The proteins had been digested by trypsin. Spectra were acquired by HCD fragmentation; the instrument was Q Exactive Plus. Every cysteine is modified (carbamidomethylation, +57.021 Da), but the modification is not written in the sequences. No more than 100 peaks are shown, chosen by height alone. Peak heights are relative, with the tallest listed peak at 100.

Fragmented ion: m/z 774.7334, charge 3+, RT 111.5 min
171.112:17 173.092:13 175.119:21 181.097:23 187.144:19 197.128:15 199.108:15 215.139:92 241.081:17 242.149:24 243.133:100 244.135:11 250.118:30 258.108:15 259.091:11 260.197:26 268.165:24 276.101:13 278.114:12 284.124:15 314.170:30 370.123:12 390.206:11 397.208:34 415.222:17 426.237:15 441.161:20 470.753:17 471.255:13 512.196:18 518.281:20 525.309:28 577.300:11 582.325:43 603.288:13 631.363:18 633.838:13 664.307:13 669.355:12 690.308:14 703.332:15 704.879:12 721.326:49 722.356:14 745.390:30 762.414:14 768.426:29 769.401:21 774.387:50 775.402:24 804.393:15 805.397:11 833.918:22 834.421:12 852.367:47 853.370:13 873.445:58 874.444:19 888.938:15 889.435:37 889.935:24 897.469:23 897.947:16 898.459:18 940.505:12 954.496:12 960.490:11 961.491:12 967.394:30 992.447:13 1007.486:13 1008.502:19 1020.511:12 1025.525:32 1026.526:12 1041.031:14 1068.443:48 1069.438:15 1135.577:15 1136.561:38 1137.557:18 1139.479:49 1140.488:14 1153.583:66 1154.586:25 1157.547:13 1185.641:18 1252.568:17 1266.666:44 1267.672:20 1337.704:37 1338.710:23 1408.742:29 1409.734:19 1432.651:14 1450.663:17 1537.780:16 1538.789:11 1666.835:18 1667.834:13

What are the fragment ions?
243.13	b2
215.14	a2
1153.58	y9
1266.67	y10
1136.56	y9-NH3
1337.70	y11
889.44	y15-NH3^2
397.21	b4-H2O
1025.53	y8
314.17	b3
1408.74	y12
768.43	y6
260.20	y2
1154.59	y9+i
242.15	int. LQ
889.94	y15-NH3^2+i
1338.71	y11+i
897.47	y7
833.92	y14^2
769.40	y13^2
1267.67	y10+i
518.28	y4
1008.50	y8-NH3
1409.73	y12+i
631.36	y5
1666.84	y14
1137.56	y9-NH3+i
241.08	int. EE-H2O
415.22	b4
1537.78	y13
897.95	y15^2
1135.58	y9-H2O
888.94	y15-H2O^2
258.11	int. QE
173.09	int. AT
633.84	y10^2
1667.83	y14+i
834.42	y14^2+i
954.50	y16^2
704.88	y12^2
1026.53	y8+i
669.36	y11^2
259.09	int. EE
1538.79	y13+i
577.30	y9^2
244.14	b2+i

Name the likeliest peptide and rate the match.
LEATLQEEAAIQQEHLEELK, probability 99%

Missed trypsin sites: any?
None.

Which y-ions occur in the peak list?
y2, y4, y5, y6, y7, y8, y9, y10, y11, y12, y13, y14, y15 and y16.